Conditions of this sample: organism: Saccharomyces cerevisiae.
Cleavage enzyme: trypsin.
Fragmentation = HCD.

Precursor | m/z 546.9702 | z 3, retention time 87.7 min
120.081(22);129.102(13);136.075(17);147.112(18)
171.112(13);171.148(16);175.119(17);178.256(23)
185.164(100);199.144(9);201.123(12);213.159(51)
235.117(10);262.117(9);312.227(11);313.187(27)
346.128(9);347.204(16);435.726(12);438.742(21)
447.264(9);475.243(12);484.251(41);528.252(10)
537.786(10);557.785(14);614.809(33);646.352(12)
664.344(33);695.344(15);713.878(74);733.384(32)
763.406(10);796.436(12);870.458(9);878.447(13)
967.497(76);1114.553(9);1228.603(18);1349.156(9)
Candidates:
* LVVVNFPHSIADATR (99%)
Modified residues: none; Monoisotopic mass: 1637.8889 Da; Precursor mass error: -0.1 ppm; Explained intensity: 77%; Bond coverage: 11 of 14; Neutral mass: 1637.889 Da; Order not fixed by the main ion series: I10-D12, A13-T14
Peak annotations: 185.164 = a2 | 967.497 = y9 | 713.878 = y13 2+ | 213.159 = b2 | 484.251 = y9 2+ | 614.809 = y11 2+ | 664.344 = y12 2+ | 733.384 = y7 | 313.187 = internal VVN | 120.081 = immonium F | 1228.603 = y11 | 175.119 = y1 | 171.148 = internal VV-CO | 347.204 = y3 | 557.785 = y10 2+ | 435.726 = y8 2+ | 646.352 = y6 | 475.243 = y9-H2O 2+ | 201.123 = internal SI | 312.227 = b3 | 763.406 = y14 2+ | 235.117 = internal PH | 1114.553 = y10 | 199.144 = internal VV | 262.117 = internal NF